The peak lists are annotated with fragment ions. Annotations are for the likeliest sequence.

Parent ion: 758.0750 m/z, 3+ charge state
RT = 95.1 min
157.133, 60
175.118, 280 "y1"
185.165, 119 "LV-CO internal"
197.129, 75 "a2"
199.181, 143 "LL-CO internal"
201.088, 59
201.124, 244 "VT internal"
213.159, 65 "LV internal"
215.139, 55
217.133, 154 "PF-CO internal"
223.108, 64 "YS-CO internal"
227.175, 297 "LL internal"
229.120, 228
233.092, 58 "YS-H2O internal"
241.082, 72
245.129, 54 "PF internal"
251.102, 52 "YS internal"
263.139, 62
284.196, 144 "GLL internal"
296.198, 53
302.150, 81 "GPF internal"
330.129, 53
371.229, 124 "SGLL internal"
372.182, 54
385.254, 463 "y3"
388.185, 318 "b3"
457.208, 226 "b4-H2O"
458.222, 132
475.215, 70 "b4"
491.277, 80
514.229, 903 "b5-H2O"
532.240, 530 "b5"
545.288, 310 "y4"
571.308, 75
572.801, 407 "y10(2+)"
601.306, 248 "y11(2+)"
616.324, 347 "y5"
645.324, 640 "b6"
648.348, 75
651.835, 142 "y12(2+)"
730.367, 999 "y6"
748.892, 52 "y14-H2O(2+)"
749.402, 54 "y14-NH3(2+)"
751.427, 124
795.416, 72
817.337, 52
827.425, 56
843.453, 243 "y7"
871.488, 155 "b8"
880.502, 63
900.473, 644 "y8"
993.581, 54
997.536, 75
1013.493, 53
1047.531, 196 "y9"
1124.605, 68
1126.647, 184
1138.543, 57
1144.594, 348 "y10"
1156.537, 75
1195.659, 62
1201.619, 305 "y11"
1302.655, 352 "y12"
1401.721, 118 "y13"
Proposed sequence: [Gln->pyro-Glu]-QLYSGLLLVTGPFGINAC[Carbamidomethyl]PIR
Reliability: 99%
Formula: C105H166N26O28S
Mass error: -2.4 ppm
Share of listed intensity explained: 83%
Cleavages seen: 16 of 20
From protein: 60S ribosomal protein L6 (PSYICH_LOCUS9809, A0A9P0D5C6)
Location: 139-159
Order not shown by the fragments: Q1-Y3, P19-I20

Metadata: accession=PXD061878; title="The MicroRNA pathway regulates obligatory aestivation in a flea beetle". Biological source: Psylliodes chrysocephalus. Experimental condition: material: whole body, adult females (pool of 4). Protein cleavage by trypsin. Recorded with HCD fragmentation (instrument: Q Exactive).